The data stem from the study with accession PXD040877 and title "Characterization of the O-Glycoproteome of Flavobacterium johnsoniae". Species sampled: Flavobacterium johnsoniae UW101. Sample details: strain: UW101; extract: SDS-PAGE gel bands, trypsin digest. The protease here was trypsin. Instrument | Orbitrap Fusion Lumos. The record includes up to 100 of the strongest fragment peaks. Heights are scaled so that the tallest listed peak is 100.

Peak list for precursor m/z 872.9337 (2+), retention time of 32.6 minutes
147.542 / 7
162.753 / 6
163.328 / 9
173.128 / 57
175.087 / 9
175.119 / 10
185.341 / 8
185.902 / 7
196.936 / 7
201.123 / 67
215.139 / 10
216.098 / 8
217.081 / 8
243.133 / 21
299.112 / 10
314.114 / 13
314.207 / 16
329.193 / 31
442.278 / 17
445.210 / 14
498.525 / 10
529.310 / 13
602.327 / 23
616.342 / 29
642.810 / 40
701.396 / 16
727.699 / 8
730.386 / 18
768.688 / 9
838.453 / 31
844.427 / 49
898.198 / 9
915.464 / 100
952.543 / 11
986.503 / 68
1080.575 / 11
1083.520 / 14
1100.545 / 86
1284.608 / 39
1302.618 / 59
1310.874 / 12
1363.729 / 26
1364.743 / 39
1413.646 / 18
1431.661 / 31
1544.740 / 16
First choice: TVLEW(+15.99)NAANNSSLGPR
Est. probability: 90%
Runners-up: -
Mods: oxidation on W5 | Molecular formula: C74H117N23O26 | Calculated mass: 1743.8540 Da | Mass error: -0.7 ppm | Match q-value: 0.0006 | Source protein: Candidate beta-glycosidase glycoside hydrolase family 5 (Fjoh_1905, A5FIN0) | Protein positions: 350-365 | Organism: Flavobacterium johnsoniae | Order not fixed by the main ion series: T1-V2, G14-P15
Fragment ions: [(173.128, "a2"), (175.119, "y1"), (201.123, "b2"), (215.139, "LE-CO internal"), (243.133, "LE internal"), (314.207, "b3"), (329.193, "y3"), (442.278, "y4"), (445.210, "LEW(+15.99) internal"), (529.310, "y5"), (616.342, "y6"), (642.810, "y12-H2O^2"), (730.386, "y7"), (844.427, "y8"), (915.464, "y9"), (986.503, "y10"), (1083.520, "y11-NH3"), (1100.545, "y11"), (1284.608, "y12-H2O"), (1302.618, "y12"), (1413.646, "y13-H2O"), (1431.661, "y13"), (1544.740, "y14")]